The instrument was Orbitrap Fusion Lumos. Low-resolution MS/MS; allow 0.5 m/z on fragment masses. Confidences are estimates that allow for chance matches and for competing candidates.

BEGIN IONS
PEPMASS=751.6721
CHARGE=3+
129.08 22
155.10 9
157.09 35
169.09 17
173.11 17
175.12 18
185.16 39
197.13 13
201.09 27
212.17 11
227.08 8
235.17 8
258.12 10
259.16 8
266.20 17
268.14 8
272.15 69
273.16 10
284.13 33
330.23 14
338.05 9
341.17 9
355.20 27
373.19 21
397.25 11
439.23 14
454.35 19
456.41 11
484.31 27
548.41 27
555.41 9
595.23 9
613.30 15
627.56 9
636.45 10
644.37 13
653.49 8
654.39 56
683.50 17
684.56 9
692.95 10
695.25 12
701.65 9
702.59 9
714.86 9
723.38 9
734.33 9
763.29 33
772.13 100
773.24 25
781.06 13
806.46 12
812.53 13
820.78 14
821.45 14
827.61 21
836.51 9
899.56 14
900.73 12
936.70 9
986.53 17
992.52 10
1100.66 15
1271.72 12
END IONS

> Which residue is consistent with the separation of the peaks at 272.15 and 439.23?
A residue mass of 167.00, that of serine (S) with phosphorylation, matches the observed gap of 167.08.

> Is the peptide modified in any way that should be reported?
Yes, the peptide has phosphorylation on S20.

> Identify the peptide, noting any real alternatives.
SPVAEEPGGSGSNSSETKLS[Phospho]PR
Probability correct: 95%
Other possibilities: none close

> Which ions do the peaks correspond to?
y(1)	175.12
y(2)	272.15
y(3)	439.23
y(16)++	820.78
b(2)	185.16
b(3)	284.13
b(4)	355.20
b(5)	484.31
b(6)	613.30
y(3)-H3PO4	341.17
y(4)-H3PO4	454.35
y(6)-H3PO4	683.50
y(9)-H3PO4	986.53
y(10)-H3PO4	1100.66
y(15)-H3PO4++	723.38
y(17)-H3PO4++	836.51
b(3)-H2O	266.20
b(6)-H2O	595.23
b(9)-H2O	806.46
a(2) or y(1)-H2O	157.09
y(15)-H2O++ or y(6)-H2O	763.29
y(16)-H3PO4++ or y(15)++	772.13
y(7)-H3PO4 or y(16)-NH3++	812.53
y(6)-H3PO4 M+1	684.56

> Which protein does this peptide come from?
SH3 domain-binding protein 5-like (Sh3bp5l, Q99LH9), residues 30 to 51.

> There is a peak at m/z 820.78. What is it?
m/z 820.78 represents y(16)++, namely the last 16 residues (PGGSGSNSSETKLSPR), charge 2+.

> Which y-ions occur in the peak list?
y1, y2, y3 and y16.